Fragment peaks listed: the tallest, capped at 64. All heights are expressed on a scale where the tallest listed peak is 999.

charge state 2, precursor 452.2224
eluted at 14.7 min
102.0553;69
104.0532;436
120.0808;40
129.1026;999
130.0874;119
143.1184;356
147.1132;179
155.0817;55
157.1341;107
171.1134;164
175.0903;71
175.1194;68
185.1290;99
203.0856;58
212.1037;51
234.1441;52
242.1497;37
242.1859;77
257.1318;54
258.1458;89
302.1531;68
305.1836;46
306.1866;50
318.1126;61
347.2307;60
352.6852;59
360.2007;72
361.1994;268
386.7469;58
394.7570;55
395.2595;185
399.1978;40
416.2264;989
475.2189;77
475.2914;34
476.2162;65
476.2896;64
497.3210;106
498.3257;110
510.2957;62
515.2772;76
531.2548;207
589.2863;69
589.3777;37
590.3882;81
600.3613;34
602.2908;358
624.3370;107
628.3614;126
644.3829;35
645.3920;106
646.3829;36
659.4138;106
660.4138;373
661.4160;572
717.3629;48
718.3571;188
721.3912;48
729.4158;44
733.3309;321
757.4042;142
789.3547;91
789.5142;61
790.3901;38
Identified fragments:
175.12	y1 +R
416.23	y4 +PSG
531.25	y5 +D
602.29	y6 +A
733.33	y7 +M
171.11	b2 +GL
302.15	b3 +M
399.20	y4-NH3
143.12	a2
318.11	MAD internal
104.05	imm(M)
Match: GLMADPSGR
Est. probability: 99%
Elemental formula: C36H62N12O13S; Matched intensity: 34%; Bond coverage: 5 of 8; Protein: DNA-directed RNA polymerase subunit beta' (rpoC, A0A1M6LZ86); Protein positions: 705-713; Neutral mass: 902.430 Da; Residues the ladder does not order: G1-L2, P6-G8

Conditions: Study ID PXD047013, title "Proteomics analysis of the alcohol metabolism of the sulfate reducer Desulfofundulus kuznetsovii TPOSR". The sample analysed here came from Desulfofundulus sp. TPOSR. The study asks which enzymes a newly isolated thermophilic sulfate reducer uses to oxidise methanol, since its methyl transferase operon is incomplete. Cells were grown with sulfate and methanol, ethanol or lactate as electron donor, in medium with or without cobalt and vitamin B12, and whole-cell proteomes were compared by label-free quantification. Sample conditions: strain: TPOSR (DSM 110707); genome: GCF_011393055.1; material: cells; treatment: lactate (20 mM) as electron donor; time: mid-exponential phase. Protein cleavage by trypsin. Instrument: Orbitrap Exploris 480; fragmentation: HCD.